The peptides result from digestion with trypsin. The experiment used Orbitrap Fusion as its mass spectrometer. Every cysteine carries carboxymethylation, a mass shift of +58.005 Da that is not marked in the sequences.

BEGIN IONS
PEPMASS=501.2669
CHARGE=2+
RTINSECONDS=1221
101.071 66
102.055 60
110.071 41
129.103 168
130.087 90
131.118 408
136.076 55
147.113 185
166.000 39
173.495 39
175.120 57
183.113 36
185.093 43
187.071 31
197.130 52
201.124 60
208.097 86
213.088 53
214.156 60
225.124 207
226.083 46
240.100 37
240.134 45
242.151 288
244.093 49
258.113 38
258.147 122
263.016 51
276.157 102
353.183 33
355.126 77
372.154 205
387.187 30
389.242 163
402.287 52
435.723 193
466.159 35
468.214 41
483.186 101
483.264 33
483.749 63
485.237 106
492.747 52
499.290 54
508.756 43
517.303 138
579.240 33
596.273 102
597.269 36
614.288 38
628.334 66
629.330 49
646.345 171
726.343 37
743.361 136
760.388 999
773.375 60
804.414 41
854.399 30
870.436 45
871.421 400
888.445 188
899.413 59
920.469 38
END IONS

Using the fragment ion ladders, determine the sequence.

The precursor at m/z 501.2669, charge 2+, has a neutral mass of 1000.519 Da.

Stepping through the y ions from the C-terminus, beginning from water plus a proton (19.018):
y1 147.113: +128.095 = K
y2 276.157: +129.044 = E
y3 389.242: +113.085 = L/I
y4 517.303: +128.061 = Q
y5 646.345: +129.042 = E
y6 760.388: +114.043 = N
y7 888.445: +128.057 = Q
Last y ion to MH+: 113.08 = L/I

b series, N-terminal end first, starting from the mass of a proton (1.007):
b2 242.151: +241.144 = a gap that may be L/I + Q (this step gives no order)
b4 485.237: +243.086 = a gap that may be D + Q, or E + N, or G + W (this step gives no order)

The peptide LQNEQLEK is the match, with a theoretical mass of 1000.519 Da. The mass differences alone cannot distinguish L from I.

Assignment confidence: 99%
Peak identities: imm. Q (101.071), imm. E (102.055), y1-H2O (129.103), y1-NH3 (130.087), y1 (147.113), a2 (214.156), b2-NH3 (225.124), internal-NE-H2O (226.083), b2 (242.151), internal-NE (244.093), y2-H2O (258.147), y2 (276.157), internal-QNE (372.154), y3 (389.242), y7-H2O 2+ (435.723), b4-NH3 (468.214), b4 (485.237), y4-H2O (499.290), y4 (517.303), b5-NH3 (596.273), y5-H2O (628.334), y5 (646.345), y6-NH3 (743.361), y6 (760.388), y7-H2O (870.436), y7-NH3 (871.421), y7 (888.445)